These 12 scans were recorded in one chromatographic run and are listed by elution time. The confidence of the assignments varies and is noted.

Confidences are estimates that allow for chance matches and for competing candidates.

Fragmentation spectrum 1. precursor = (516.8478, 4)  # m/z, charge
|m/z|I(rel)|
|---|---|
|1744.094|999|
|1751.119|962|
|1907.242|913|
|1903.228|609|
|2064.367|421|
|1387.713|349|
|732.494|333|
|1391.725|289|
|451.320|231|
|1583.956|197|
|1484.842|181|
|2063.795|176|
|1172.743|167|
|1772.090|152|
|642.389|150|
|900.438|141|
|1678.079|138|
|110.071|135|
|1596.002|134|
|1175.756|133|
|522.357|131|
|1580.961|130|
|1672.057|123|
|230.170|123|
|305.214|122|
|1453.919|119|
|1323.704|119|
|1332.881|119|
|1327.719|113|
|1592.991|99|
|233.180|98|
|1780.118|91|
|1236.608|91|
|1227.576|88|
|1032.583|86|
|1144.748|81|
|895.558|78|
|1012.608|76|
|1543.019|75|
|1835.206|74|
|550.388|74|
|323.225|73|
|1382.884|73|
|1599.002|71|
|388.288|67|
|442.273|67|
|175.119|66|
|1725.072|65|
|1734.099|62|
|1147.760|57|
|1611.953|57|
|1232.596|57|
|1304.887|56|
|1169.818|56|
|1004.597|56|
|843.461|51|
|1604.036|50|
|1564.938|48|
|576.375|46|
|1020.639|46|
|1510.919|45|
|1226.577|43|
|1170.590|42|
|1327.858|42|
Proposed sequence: (+304.21)-K(+304.21)K(+304.21)YPLAK(+304.21)
Est. probability: 90%
Mass error: +0.4 ppm
Share of listed intensity explained: 16%
Source protein: Solute carrier family 35 member B1 (Slc35b1, Q6V7K3)
Location: 134-140
Labelled peaks:
451.320,y1
522.357,y2
732.494,y4
895.558,y5
1327.858,y6
1169.818,b2
1332.881,b3
1543.019,b5
1304.887,a3
2064.367,p
305.214,whole tag

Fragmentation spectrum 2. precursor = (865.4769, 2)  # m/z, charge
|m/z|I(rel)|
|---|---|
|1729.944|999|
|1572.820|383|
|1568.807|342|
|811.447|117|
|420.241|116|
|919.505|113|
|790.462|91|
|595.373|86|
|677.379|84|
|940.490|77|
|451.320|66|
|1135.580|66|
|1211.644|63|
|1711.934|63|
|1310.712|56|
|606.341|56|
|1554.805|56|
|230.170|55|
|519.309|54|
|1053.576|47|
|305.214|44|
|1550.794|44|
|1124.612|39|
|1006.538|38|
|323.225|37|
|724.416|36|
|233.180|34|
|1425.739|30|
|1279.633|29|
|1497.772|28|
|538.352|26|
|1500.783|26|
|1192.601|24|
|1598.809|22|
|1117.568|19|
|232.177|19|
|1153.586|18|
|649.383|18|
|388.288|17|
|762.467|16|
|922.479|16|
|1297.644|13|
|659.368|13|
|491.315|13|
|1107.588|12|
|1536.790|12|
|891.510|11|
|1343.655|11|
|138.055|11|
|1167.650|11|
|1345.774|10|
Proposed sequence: (+304.21)-DVSALESEGSK(+304.21)
Est. probability: 99%
Mass error: +0.1 ppm
Share of listed intensity explained: 66%
Source protein: C-Jun-amino-terminal kinase-interacting protein 4 (Spag9, A0A0G2K6E8)
Location: 719-729
Labelled peaks:
451.320,y1
538.352,y2
595.373,y3
724.416,y4
811.447,y5
940.490,y6
1053.576,y7
1124.612,y8
1211.644,y9
1310.712,y10
420.241,b1
519.309,b2
606.341,b3
677.379,b4
790.462,b5
919.505,b6
1006.538,b7
1135.580,b8
1192.601,b9
1279.633,b10
922.479,y6-H2O
1107.588,y8-NH3
659.368,b4-H2O
1117.568,b8-H2O
491.315,a2
649.383,a4
762.467,a5
891.510,a6
1729.944,p
305.214,whole tag

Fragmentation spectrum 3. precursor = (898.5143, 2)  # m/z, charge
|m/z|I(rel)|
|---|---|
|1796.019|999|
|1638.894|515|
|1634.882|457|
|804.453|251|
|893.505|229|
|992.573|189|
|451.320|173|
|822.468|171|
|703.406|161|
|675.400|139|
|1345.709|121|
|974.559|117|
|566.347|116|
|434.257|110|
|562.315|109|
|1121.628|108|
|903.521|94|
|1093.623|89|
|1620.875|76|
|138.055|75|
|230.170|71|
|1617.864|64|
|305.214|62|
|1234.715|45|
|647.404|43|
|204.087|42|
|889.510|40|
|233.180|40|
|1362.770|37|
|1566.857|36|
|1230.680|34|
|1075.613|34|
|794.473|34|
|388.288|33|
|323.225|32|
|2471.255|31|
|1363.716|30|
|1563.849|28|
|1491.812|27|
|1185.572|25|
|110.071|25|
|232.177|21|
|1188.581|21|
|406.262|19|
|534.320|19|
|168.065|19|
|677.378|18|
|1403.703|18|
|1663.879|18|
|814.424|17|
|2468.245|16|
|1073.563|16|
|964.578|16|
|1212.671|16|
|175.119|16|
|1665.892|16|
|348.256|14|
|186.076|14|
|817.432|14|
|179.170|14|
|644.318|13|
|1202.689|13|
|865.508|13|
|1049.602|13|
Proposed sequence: (+304.21)-EQLFAVTHDK(+304.21)
Est. probability: 99%
Mass error: +0.8 ppm
Share of listed intensity explained: 66%
Source protein: Presequence protease, mitochondrial (Pitrm1, A0A0G2K6D5)
Location: 989-998
Labelled peaks:
451.320,y1
566.347,y2
703.406,y3
804.453,y4
903.521,y5
974.559,y6
1121.628,y7
1234.715,y8
1362.770,y9
434.257,b1
562.315,b2
675.400,b3
822.468,b4
893.505,b5
992.573,b6
1093.623,b7
1230.680,b8
1345.709,b9
1075.613,b7-H2O
1212.671,b8-H2O
406.262,a1
534.320,a2
647.404,a3
794.473,a4
865.508,a5
964.578,a6
1202.689,a8
889.510,p-H2O++
1796.019,p
110.071,H immonium
305.214,whole tag

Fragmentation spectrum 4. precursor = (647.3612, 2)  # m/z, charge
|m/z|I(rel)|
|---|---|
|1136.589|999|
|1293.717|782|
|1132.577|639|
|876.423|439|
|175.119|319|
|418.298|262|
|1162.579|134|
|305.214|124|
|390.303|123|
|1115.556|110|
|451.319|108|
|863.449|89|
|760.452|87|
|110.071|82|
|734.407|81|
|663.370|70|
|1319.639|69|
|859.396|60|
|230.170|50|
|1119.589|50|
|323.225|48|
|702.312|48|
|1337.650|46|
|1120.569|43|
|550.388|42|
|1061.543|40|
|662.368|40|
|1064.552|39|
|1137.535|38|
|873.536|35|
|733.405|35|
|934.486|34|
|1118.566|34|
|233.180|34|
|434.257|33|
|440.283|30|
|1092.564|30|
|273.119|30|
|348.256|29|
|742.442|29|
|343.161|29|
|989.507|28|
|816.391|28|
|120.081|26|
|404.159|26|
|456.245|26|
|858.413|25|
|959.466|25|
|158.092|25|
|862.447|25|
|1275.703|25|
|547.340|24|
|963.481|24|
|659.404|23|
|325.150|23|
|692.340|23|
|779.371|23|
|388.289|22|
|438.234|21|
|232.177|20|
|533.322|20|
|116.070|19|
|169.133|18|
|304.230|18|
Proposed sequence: (+304.21)-LPSGTIMDR
Est. probability: 99%
Mass error: -0.4 ppm
Share of listed intensity explained: 42%
Source protein: Ubiquitin conjugation factor E4 (Ube4b, A0A8I6GAW9)
Location: 1333-1341
Labelled peaks:
175.119,y1
692.340,y6
779.371,y7
876.423,y8
418.298,b1
659.404,b4
760.452,b5
873.536,b6
158.092,y1-NH3
273.119,y2-NH3
404.159,y3-NH3
858.413,y8-H2O
859.396,y8-NH3
742.442,b5-H2O
390.303,a1
1293.717,p
343.161,internal-PSGT
456.245,internal-PSGTI
305.214,whole tag

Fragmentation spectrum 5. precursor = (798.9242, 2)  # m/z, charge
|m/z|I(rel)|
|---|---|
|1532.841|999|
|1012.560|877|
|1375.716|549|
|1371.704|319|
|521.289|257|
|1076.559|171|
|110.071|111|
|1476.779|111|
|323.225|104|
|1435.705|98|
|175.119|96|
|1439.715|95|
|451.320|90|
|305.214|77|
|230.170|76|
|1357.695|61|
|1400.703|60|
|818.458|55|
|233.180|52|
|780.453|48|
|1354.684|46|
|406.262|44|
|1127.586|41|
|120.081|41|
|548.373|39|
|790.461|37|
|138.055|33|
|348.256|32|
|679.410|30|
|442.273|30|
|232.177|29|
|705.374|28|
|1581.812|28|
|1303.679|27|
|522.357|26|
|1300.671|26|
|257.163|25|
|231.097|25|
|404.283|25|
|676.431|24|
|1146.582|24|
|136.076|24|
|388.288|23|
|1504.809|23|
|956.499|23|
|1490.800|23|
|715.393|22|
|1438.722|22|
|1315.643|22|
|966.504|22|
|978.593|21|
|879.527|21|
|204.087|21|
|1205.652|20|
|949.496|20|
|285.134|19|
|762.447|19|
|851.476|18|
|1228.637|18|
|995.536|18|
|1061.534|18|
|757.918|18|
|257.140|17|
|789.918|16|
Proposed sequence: (+304.21)-TDPSIMGGM(+15.99)IVR
Est. probability: 75%
Other candidates: (+304.21)-TDPSIM(+15.99)GGMIVR (15%)
Labelled peaks under the best match:
175.119,y1
1076.559,y10
406.262,b1
521.289,b2
705.374,b4
818.458,b5
949.496,b6
257.163,y2-NH3
715.393,y7-CH4SO
1012.560,y10-CH4SO
1127.586,y11-CH4SO
1146.582,b9-CH4SO
790.461,a5
789.918,p-H2O++
305.214,whole tag

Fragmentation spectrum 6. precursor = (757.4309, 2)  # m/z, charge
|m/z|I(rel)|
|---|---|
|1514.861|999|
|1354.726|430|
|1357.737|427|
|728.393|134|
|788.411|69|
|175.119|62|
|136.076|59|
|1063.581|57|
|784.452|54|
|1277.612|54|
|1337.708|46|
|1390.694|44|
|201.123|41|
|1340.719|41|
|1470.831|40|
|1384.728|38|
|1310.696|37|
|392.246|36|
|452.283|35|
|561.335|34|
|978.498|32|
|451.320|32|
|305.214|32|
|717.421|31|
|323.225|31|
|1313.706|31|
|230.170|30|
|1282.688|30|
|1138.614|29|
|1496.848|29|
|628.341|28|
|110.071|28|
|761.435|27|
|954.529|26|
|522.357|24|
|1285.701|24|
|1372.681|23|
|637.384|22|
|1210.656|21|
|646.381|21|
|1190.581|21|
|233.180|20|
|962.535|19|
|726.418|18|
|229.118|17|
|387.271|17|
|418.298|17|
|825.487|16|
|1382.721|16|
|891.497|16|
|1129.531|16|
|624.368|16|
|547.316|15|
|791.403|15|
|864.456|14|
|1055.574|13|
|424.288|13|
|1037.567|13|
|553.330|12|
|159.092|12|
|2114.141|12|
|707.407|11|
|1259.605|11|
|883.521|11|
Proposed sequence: (+304.21)-FTATVETTIAR
Est. probability: 90%
Mass error: -0.0 ppm
Share of listed intensity explained: 6%
Source protein: LIM and calponin homology domains 1 (Limch1, A0A8I5XVC5)
Location: 949-959
Labelled peaks:
175.119,y1
561.335,y5
452.283,b1
553.330,b2
624.368,b3
707.407,b4-H2O
424.288,a1
305.214,whole tag

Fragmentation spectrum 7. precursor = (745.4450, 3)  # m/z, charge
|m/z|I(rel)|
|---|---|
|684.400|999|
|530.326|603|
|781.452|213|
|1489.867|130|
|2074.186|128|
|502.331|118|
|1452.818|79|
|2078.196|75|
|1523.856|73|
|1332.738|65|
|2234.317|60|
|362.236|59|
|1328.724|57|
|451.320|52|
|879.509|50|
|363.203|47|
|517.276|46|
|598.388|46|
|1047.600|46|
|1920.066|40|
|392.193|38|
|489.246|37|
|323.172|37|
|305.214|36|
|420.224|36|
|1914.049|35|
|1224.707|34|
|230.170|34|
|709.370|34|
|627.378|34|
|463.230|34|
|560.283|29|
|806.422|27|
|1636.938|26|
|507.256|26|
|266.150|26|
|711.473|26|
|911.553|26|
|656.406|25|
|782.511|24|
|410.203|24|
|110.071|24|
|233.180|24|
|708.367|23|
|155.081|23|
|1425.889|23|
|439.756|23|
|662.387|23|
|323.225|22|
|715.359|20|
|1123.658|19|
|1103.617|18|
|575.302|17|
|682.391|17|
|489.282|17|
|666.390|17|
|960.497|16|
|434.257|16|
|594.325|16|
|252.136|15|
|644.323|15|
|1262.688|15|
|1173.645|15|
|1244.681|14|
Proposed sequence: (+304.21)-EK(+304.21)QETVEALFK(+304.21)
Est. probability: 90%
Mass error: -0.4 ppm
Share of listed intensity explained: 13%
Labelled peaks:
451.320,y1
598.388,y2
711.473,y3
782.511,y4
911.553,y5
434.257,b1
1123.658,b4
1224.707,b5
662.387,b6++
1452.818,b7
1523.856,b8
1636.938,b9
2234.317,p
305.214,whole tag

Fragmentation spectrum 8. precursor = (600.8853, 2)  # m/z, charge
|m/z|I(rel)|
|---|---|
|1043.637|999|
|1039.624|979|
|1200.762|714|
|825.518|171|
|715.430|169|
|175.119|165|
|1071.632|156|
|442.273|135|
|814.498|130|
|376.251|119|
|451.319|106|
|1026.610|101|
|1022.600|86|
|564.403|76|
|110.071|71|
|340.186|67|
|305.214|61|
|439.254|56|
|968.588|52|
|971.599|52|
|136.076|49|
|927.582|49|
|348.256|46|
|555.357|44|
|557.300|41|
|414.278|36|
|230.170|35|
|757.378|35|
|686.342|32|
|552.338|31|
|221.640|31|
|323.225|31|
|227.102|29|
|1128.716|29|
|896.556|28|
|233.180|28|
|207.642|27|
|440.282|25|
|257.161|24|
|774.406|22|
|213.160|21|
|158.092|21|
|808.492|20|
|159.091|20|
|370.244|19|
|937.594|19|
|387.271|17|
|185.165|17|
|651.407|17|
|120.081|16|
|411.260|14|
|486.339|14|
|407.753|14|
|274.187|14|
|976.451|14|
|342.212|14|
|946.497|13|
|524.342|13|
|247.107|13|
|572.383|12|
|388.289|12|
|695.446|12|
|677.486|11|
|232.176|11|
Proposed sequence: (+304.21)-APELVLVR
Est. probability: 99%
Mass error: -0.2 ppm
Share of listed intensity explained: 32%
Source protein: Phosphoinositide phospholipase C (Plcd3, A0ABK0LMR7)
Location: 722-729
Labelled peaks:
175.119,y1
274.187,y2
387.271,y3
486.339,y4
825.518,y7
376.251,b1
715.430,b4
814.498,b5
927.582,b6
158.092,y1-NH3
257.161,y2-NH3
370.244,y3-NH3
808.492,y7-NH3
348.256,a1
1200.762,p
305.214,whole tag

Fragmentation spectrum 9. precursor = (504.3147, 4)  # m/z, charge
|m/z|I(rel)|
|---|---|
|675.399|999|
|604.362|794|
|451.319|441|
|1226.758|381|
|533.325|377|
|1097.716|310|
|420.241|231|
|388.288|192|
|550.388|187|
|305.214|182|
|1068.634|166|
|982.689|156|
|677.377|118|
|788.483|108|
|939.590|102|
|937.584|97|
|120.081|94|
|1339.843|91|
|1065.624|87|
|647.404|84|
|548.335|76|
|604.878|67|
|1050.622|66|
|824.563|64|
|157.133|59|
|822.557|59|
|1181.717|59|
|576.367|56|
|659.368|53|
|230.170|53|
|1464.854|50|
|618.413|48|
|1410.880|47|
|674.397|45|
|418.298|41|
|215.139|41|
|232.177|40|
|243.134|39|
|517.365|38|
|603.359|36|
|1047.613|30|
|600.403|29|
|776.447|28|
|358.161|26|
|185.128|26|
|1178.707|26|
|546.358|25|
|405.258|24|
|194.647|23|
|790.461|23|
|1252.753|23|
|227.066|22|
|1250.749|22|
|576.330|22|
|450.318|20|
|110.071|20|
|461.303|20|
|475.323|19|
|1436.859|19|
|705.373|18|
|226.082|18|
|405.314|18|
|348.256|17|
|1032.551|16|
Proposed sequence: (+304.21)-DLAALEDK(+304.21)VK(+304.21)
Est. probability: 99%
Mass error: +0.3 ppm
Share of listed intensity explained: 75%
Labelled peaks:
451.319,y1
550.388,y2
982.689,y3
1097.716,y4
1226.758,y5
1339.843,y6
1410.880,y7
420.241,b1
533.325,b2
604.362,b3
675.399,b4
788.483,b5
1032.551,b7
1464.854,b8
604.878,y5-H2O++
576.367,a3
647.404,a4
1436.859,a8
157.133,internal-LA-CO
185.128,internal-LA
215.139,internal-LE-CO
243.134,internal-LE
358.161,internal-LED
548.335,internal-DK(+304.21)
659.368,internal-EDK(+304.21)-H2O
677.377,internal-EDK(+304.21)
776.447,internal-EDK(+304.21)V
790.461,internal-LEDK(+304.21)
305.214,whole tag

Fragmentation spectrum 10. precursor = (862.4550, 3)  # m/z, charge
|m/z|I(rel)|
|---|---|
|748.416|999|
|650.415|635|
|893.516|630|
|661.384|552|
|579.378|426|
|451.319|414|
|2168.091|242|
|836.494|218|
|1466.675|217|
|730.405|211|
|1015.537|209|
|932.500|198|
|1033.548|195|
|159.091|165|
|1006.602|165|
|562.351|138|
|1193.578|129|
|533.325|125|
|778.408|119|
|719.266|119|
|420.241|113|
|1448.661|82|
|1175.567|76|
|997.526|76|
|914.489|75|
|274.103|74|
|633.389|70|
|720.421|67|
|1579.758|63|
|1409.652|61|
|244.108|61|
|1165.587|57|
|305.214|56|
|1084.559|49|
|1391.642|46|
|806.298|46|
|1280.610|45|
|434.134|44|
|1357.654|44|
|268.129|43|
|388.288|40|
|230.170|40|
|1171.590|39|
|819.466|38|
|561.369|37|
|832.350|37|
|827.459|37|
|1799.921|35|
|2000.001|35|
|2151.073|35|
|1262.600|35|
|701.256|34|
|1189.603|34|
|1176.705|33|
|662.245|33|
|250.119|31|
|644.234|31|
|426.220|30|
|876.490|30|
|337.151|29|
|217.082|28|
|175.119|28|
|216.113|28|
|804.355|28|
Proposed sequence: (+304.21)-DLQSPSTC(+57.02)SEGLLGWAQK(+304.21)
Est. probability: 99%
Mass error: -0.8 ppm
Share of listed intensity explained: 85%
Source protein: Tankyrase 1 binding protein 1 (Tnks1bp1, D3ZF26)
Location: 704-721
Labelled peaks:
451.319,y1
579.378,y2
650.415,y3
836.494,y4
893.516,y5
1006.602,y6
1176.705,y8
420.241,b1
533.325,b2
661.384,b3
748.416,b4
932.500,b6
1033.548,b7
1193.578,b8
1280.610,b9
1409.652,b10
1466.675,b11
1579.758,b12
561.369,y2-H2O
562.351,y2-NH3
819.466,y4-NH3
876.490,y5-NH3
730.405,b4-H2O
827.459,b5-H2O
914.489,b6-H2O
1015.537,b7-H2O
1175.567,b8-H2O
1262.600,b9-H2O
1391.642,b10-H2O
1448.661,b11-H2O
633.389,a3
720.421,a4
1165.587,a8
216.113,internal-GW-CO
217.082,internal-SE
244.108,internal-GW
274.103,internal-SEG
434.134,internal-C(+57.02)SEG
662.245,internal-PSTC(+57.02)SE
159.091,W immonium
305.214,whole tag

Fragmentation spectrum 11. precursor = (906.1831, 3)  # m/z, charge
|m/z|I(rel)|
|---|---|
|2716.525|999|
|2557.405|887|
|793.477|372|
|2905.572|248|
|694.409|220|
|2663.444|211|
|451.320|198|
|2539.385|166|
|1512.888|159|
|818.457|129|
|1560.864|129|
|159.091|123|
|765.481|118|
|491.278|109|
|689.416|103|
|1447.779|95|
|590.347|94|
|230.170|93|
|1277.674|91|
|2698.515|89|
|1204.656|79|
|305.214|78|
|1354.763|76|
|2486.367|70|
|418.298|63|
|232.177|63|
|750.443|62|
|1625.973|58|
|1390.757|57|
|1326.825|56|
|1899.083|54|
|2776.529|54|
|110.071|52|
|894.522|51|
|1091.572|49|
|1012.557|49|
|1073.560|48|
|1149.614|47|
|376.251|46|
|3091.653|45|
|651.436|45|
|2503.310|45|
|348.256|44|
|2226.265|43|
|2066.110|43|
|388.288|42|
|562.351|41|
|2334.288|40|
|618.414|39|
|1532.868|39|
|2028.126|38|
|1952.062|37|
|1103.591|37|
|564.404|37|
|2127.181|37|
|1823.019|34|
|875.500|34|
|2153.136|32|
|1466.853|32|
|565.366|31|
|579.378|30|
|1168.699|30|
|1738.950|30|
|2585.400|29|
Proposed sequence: (+304.21)-ADVVESWIGEK(+304.21)ENSLK(+304.21)
Est. probability: 99%
Mass error: +0.4 ppm
Share of listed intensity explained: 45%
Labelled peaks:
451.320,y1
564.404,y2
651.436,y3
765.481,y4
894.522,y5
1326.825,y6
1512.888,y8
1625.973,y9
1899.083,y11
2028.126,y12
2127.181,y13
2226.265,y14
376.251,b1
491.278,b2
590.347,b3
689.416,b4
818.457,b5
1091.572,b7
1204.656,b8
1823.019,b11
1952.062,b12
2066.110,b13
2153.136,b14
1073.560,b7-H2O
348.256,a1
562.351,a3
2716.525,p
159.091,W immonium
305.214,whole tag

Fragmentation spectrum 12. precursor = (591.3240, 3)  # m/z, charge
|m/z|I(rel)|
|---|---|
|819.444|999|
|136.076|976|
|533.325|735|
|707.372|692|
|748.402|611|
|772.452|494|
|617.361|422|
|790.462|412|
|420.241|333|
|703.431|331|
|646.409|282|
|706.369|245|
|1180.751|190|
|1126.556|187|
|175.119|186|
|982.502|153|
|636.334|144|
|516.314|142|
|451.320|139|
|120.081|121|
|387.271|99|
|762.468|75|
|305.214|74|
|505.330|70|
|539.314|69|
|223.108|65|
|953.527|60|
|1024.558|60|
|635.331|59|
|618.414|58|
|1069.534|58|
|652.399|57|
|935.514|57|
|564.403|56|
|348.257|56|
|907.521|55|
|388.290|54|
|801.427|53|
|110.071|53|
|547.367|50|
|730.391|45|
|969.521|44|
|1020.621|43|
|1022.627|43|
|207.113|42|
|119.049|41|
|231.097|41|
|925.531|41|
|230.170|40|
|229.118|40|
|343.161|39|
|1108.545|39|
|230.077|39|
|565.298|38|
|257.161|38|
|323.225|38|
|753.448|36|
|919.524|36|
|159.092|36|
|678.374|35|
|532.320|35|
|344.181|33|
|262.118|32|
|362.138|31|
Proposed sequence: (+304.21)-DLIGSYAMTELVR
Est. probability: 99%
Mass error: -0.5 ppm
Share of listed intensity explained: 72%
Labelled peaks:
175.119,y1
387.271,y3
516.314,y4
617.361,y5
748.402,y6
819.444,y7
982.502,y8
1069.534,y9
1126.556,y10
420.241,b1
533.325,b2
646.409,b3
703.431,b4
790.462,b5
953.527,b6
1024.558,b7
257.161,y2-NH3
730.391,y6-H2O
801.427,y7-H2O
1108.545,y10-H2O
772.452,b5-H2O
935.514,b6-H2O
505.330,a2
618.414,a3
762.468,a5
925.531,a6
231.097,internal-TE
344.181,internal-TEL
362.138,internal-MTE
136.076,Y immonium
305.214,whole tag

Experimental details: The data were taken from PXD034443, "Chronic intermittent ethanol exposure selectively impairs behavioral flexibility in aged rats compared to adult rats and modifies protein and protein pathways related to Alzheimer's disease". The sample under study is from Rattus norvegicus. Sample details: material: hippocampus; time: aged (70 weeks old at start); tmt mix: ethanol gavage and water gavage rats; fraction: 17. Protein digestion was performed with trypsin. Measured on Q Exactive HF.